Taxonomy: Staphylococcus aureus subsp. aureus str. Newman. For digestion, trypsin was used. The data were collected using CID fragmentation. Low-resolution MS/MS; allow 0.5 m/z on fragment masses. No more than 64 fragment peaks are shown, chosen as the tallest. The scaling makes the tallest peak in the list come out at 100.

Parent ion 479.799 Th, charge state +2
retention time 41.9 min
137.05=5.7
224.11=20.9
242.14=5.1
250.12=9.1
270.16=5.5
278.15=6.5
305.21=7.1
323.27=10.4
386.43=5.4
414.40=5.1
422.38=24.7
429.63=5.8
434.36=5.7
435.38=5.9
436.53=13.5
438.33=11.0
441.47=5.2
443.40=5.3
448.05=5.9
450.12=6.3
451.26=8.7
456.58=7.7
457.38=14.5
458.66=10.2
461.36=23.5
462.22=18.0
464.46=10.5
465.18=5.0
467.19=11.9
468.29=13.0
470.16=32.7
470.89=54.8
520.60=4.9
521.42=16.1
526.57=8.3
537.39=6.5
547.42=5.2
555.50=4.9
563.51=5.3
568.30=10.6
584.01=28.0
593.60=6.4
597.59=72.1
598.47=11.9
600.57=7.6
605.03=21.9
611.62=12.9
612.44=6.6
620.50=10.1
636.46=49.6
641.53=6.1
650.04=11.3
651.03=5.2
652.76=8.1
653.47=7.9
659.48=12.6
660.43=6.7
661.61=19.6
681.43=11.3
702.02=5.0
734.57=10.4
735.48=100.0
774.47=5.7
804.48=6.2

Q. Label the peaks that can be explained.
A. 735.48 -> y7 | 470.89 -> precursor-H2O++ | 636.46 -> y6 | 422.38 -> y4 | 224.11 -> b2 | 521.42 -> y5 | 436.53 -> y8++ | 438.33 -> b4 | 323.27 -> b3 | 305.21 -> b3-H2O | 537.39 -> b5 | 804.48 -> b8

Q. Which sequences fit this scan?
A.
  SK[Label:13C(6)15N(2)]VDVPGLK[Label:13C(6)15N(2)]: near certain, 99%

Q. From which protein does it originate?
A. PTS system glucose-specific EIICBA component (ptsG, A6QDH3), residues 459 to 467.